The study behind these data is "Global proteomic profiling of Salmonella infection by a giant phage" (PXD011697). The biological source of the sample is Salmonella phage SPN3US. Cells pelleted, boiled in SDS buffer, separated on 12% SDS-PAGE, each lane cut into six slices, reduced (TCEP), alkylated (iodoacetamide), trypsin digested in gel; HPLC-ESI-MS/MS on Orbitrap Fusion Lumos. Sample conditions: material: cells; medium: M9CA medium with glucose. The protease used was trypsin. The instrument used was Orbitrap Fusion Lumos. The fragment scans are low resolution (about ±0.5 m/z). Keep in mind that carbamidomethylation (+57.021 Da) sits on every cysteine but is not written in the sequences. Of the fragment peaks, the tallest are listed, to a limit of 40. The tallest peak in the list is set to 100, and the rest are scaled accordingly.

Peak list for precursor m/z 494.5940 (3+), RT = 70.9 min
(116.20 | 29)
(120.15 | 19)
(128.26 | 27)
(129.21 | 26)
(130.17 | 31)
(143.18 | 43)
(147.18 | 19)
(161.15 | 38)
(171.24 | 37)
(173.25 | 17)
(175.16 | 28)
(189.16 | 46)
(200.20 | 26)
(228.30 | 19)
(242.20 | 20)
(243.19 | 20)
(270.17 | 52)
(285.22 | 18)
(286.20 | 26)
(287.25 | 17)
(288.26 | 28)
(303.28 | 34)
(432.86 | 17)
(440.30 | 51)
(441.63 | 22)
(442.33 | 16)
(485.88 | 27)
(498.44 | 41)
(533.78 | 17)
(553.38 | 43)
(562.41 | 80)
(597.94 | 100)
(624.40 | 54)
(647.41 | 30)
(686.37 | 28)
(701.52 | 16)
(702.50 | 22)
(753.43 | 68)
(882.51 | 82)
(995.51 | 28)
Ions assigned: {"161.15": "a2", "175.16": "y1", "189.16": "b2", "270.17": "b3-H2O", "285.22": "y2-H2O", "286.20": "y2-NH3", "288.26": "b3", "303.28": "y2", "432.86": "y7-H2O^2", "440.30": "y3", "441.63": "y7^2", "498.44": "y8^2", "533.78": "y9^2", "553.38": "y4", "562.41": "y10^2", "597.94": "y11^2", "624.40": "y5", "647.41": "y12^2", "753.43": "y6", "882.51": "y7", "995.51": "y8"}
Best candidate: STVAGALEEALHQR (high)
Mods: none | Calculated monoisotopic mass: 1480.7634 Da | Precursor mass error: -2.2 ppm | Bonds covered: 12 of 13 | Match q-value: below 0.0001 | Neutral mass: 1480.760 Da